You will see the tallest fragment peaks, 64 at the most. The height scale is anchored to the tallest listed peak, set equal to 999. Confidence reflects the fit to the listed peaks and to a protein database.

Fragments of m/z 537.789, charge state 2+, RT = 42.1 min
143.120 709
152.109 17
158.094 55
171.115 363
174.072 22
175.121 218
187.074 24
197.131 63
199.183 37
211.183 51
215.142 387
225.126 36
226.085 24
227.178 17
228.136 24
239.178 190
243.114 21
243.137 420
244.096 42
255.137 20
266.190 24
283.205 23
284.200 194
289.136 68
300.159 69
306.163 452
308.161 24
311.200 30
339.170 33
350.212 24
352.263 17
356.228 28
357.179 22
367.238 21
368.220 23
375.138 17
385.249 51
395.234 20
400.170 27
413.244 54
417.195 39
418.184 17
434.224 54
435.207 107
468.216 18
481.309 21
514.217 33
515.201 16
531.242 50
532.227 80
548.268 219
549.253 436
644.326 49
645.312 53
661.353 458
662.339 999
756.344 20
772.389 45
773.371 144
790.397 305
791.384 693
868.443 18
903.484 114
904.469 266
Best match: GLLELNQ[Deamidated]MR
ID confidence: 0.85
Alternatives: GLLELN[Deamidated]QMR (confidence 0.15)
The fragments leave the site open.
PTMs: deamidation on Q7 | Chemical formula: C45H79N13O15S | Share of listed intensity explained: 75% | Bonds covered: 7 of 8 | Taxon: Homo sapiens | Precursor neutral mass: 1073.563 Da | Stretches of unproven order: G1-L2
Labelled peaks (top candidate):
143.12  a2
158.09  y1-NH3
171.12  b2
175.12  y1
199.18  int. LL-CO
215.14  int. LE-CO
225.13  int. LE-H2O
227.18  int. LL
228.14  int. LN
243.14  int. LE
244.10  int. NQ[Deamidated]
266.19  b3-H2O
284.20  b3
289.14  y2-NH3
306.16  y2
339.17  int. ELN-H2O
357.18  int. ELN
375.14  int. NQ[Deamidated]M
385.25  a4
395.23  b4-H2O
413.24  b4
417.20  y3-H2O
418.18  y3-NH3
435.21  y3
531.24  y4-H2O
532.23  y4-NH3
549.25  y4
645.31  y5-NH3
662.34  y5
773.37  y6-H2O
791.38  y6
904.47  y7

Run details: Sample from Homo sapiens. The protease used was trypsin. These are HCD spectra.